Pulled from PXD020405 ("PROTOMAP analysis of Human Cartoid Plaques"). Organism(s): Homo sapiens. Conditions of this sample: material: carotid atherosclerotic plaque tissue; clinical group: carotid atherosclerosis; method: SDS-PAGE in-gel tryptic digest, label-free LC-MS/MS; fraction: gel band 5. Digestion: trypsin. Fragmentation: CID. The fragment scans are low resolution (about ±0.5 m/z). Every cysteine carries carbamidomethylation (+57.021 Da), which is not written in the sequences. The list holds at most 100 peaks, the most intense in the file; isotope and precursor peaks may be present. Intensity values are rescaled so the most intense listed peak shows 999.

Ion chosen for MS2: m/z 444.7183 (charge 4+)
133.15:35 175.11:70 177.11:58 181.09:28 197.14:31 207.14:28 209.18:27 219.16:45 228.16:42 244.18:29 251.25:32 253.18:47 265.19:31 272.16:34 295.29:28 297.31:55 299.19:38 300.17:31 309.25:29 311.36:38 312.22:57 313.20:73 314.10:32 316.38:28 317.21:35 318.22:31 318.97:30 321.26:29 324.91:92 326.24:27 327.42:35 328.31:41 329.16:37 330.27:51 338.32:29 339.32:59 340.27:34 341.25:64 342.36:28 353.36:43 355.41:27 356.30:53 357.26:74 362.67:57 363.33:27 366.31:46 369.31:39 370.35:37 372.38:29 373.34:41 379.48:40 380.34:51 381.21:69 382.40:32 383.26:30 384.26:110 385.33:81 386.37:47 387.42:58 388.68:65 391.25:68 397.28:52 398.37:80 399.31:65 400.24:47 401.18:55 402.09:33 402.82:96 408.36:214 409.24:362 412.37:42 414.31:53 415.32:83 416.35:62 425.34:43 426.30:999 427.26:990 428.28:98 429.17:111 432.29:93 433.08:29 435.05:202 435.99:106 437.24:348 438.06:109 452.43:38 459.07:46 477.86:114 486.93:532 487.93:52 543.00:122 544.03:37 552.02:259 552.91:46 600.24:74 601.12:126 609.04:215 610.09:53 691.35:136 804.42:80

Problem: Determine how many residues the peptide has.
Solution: Its length is 16 residues.

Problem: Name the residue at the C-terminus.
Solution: Lysine, K.

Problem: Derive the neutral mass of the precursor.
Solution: 1774.844 Da = 4 × (m/z − 1.00728).

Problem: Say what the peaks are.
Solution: [(391.25, "y3 +DEK"), (437.24, "y8^2"), (486.93, "y9^2 +V"), (324.91, "y9^3"), (601.12, "y11^2 +DI"), (691.35, "b6"), (804.42, "b7 +I"), (402.82, "b7^2"), (477.86, "y9-H2O^2"), (429.17, "b4-H2O")]

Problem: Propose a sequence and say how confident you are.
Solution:
- M[Oxidation]LDAEDIVGTARPDEK 90%

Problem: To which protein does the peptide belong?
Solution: Alpha-actinin-1 (ACTN1, P12814), residues 221 to 236.